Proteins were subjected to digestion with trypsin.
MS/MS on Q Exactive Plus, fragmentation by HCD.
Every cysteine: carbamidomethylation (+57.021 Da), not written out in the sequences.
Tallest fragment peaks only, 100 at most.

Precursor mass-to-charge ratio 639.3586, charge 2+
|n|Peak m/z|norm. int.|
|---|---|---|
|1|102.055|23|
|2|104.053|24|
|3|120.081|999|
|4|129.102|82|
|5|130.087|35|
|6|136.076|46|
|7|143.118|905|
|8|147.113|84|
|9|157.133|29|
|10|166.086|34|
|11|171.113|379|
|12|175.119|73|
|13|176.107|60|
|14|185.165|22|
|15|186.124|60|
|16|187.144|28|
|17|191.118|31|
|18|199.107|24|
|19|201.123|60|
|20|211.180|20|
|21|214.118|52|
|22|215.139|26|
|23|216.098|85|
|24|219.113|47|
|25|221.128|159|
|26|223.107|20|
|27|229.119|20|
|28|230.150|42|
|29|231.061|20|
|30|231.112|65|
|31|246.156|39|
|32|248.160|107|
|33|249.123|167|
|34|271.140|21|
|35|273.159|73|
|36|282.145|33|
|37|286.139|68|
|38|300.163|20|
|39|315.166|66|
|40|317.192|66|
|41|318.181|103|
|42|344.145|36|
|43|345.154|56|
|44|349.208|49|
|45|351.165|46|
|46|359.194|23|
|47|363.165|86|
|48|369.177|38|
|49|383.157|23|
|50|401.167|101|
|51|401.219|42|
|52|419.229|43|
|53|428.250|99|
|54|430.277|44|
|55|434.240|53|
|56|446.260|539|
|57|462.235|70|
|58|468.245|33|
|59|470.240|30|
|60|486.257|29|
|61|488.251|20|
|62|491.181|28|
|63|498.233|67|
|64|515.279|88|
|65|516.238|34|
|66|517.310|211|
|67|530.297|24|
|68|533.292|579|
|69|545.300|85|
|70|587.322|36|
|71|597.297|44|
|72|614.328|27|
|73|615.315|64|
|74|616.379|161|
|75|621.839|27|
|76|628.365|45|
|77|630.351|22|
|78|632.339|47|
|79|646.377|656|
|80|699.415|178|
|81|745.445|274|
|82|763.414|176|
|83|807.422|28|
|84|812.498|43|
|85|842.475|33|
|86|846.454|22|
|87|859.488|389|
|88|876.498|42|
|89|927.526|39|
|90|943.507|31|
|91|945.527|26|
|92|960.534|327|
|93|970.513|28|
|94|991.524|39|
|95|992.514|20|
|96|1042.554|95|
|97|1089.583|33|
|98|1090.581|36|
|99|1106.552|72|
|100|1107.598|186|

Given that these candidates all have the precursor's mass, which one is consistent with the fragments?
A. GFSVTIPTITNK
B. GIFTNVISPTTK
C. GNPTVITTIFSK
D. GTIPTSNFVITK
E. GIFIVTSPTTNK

Answer: B, GIFTNVISPTTK. Count of matched b and y ions: 1 for A, 14 for B, 1 for C, 2 for D and 5 for E.

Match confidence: very high, 99%
Peak assignments:
immonium F: 120.081
y1-H2O+: 129.102
y1-NH3+: 130.087
a2+: 143.118
y1+: 147.113
b2+: 171.113
internal NV-CO: 186.124
internal PT: 199.107
internal IS: 201.123
internal NV: 214.118
internal TN: 216.098
internal FT-CO: 221.128
y2-H2O+: 230.150
internal FT-H2O: 231.112
y2+: 248.160
internal FT: 249.123
internal TNV: 315.166
b3+: 318.181
internal FTN-H2O: 345.154
y3+: 349.208
internal FTN: 363.165
b4-H2O+: 401.219
b4+: 419.229
y4-H2O+: 428.250
y4+: 446.260
internal FTNV: 462.235
y5-H2O+: 515.279
y5+: 533.292
y10-H2O++: 545.300
b6-H2O+: 614.328
b6-NH3+: 615.315
y6-H2O+: 628.365
p-H2O++: 630.351
b6+: 632.339
y6+: 646.377
y7+: 745.445
y8+: 859.488
y9-NH3+: 943.507
y9+: 960.534
y10-H2O+: 1089.583
y10-NH3+: 1090.581
y10+: 1107.598
Probably co-isolated: GIDDIM(+15.99)VSLAAR [z=2] - y1+ 175.119, y2+ 246.156, b3+ 286.139, y3+ 317.192, b4+ 401.167, y4+ 430.277, y5+ 517.310, y6+ 616.379, y7+ 763.414, y8+ 876.498, y9+ 991.524, y10+ 1106.552